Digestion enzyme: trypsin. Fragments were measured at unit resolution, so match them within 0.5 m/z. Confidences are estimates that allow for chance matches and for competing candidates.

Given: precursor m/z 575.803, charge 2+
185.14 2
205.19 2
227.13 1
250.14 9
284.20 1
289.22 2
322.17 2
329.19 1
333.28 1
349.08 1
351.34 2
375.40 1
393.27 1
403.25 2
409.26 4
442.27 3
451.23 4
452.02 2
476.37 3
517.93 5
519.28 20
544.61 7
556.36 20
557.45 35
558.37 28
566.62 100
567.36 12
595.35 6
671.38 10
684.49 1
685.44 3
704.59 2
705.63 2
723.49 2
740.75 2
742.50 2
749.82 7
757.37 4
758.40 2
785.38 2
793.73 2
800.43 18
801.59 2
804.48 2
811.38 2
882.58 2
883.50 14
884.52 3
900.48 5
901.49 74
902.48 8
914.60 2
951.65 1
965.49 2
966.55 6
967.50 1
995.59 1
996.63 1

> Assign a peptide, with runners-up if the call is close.
LK[+8.0142]TEDFSHR[+10.0083]
Match probability: 99%
Alternatives: none

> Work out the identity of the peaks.
ion	m/z
b2	250.14
b3	351.34
y3	409.26
y7-H2O++	442.27
y7++	451.23
y8++	519.28
y4	556.36
prec-H2O++	566.62
b5	595.35
y5	671.38
b6	742.50
y6	800.43
y6 iso1	801.59
b7-H2O	811.38
y7-H2O	883.50
y7	901.49
y7 iso1	902.48
b8	966.55
b8 iso1	967.50

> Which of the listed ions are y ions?
y3, y4, y5, y6, y7 and y8.

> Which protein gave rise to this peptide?
DUF5067 domain-containing protein (NWMN_0753, A0A0H3K6U8), residues 192 to 200.

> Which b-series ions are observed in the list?
b2, b3, b5, b6 and b8.